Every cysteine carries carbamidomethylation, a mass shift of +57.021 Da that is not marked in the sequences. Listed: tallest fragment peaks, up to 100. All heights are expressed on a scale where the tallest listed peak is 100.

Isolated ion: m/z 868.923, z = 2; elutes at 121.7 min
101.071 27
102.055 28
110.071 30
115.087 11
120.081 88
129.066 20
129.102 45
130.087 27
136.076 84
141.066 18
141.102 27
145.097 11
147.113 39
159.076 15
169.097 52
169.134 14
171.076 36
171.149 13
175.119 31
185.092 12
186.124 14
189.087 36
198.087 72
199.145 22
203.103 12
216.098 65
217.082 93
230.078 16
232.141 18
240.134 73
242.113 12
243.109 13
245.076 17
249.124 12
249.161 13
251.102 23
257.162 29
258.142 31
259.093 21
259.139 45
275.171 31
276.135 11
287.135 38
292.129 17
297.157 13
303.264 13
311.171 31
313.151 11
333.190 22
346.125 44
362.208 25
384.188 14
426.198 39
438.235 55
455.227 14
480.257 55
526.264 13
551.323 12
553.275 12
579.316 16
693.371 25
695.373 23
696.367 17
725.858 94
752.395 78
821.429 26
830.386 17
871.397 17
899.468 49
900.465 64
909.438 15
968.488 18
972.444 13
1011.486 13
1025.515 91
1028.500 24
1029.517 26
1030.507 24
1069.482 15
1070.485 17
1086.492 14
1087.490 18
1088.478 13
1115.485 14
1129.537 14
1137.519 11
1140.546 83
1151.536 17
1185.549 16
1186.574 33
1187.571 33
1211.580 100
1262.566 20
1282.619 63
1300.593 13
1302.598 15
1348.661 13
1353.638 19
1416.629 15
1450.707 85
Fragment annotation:
y1 +R 175.119
y2 +G 232.141
y3 +T 333.190
y4 +F 480.257
y6 +NV 693.371
y7 +Q 821.429
y8 +F 968.488
y9 +G 1025.515
y10 +D 1140.546
y11 +A 1211.580
y12 +A 1282.619
y14 +PA 1450.707
y14++ 725.858
b2 +AS 159.076
b3 +G 216.098
b4 +A 287.135
b5 +P 384.188
b6 +A 455.227
b7 +A 526.264
b2-H2O 141.066
b3-H2O 198.087
a4 259.139
int APA 240.134
int GAPA 297.157
int APAA 311.171
int SGAP 313.151
int PAAAD 426.198
imm. Q 101.071
imm. F 120.081
Putative peptide: ASGAPAAADGFQNVFTGR
Confidence: almost certain, 99%
PTMs: none | Elemental formula: C75H113N23O25 | Monoisotopic mass: 1735.8278 Da | Matched intensity: 43% | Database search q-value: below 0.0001 | Organism: Homo sapiens | Observed mass: 1735.831 Da | Residues the ladder does not order: A1-S2, N13-V14

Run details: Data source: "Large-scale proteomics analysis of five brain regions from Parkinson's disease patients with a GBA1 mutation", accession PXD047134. Biological source: Homo sapiens. Experimental condition: material: brain tissue; clinical group: idiopathic Parkinson's disease. enzyme=trypsin. The instrument in this experiment was Q Exactive HF; ions were fragmented by HCD.